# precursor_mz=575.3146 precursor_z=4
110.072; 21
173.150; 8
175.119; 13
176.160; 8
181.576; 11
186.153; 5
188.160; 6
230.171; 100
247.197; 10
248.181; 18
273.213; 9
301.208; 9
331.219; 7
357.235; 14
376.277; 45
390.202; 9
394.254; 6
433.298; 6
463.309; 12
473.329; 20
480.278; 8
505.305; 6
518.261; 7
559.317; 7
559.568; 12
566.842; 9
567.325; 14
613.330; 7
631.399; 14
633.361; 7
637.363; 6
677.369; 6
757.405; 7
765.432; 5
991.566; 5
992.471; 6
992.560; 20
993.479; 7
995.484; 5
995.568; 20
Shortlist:
  [+229.1629]-QRGM[+15.9949]IIEHEGDRPASK[+229.1629] - 90%
PTMs: a TMT 6/10/11-plex tag on the N-terminus, oxidation on M4 and a TMT 6/10/11-plex tag on K16
Molecular formula: C91[13C]8H166N28[15N]2O30S
Theoretical neutral mass: 2297.2316 Da
Precursor mass error: -1.0 ppm
Explained intensity: 45%
Cleavages seen: 6 of 15
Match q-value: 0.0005
Precursor neutral mass: 2297.229 Da
Fragment annotation: imm H 110.072, cleaved tag 230.171, y1 376.277, y5++ 394.254, y2 463.309, y7++ 480.278, parent-CH4SO++++ 559.317, parent-CH4SO++++ isotope 559.568, y9++ 613.330, y4 631.399

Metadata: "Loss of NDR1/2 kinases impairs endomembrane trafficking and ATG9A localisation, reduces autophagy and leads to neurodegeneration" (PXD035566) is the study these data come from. Source organism: Mus musculus. Experimental condition: strain: C57BL/6J background; material: hippocampus; time: postnatal day 20; extract: total proteome (phospho-enrichment flow-through), high-pH reversed-phase fraction; tmt mix: 5 control and 5 Ndr1/2 double knockout hippocampi; fraction: high-pH fraction 4. Peptides were generated by digestion with trypsin. For these measurements the instrument was Orbitrap Eclipse and fragmentation was done by HCD.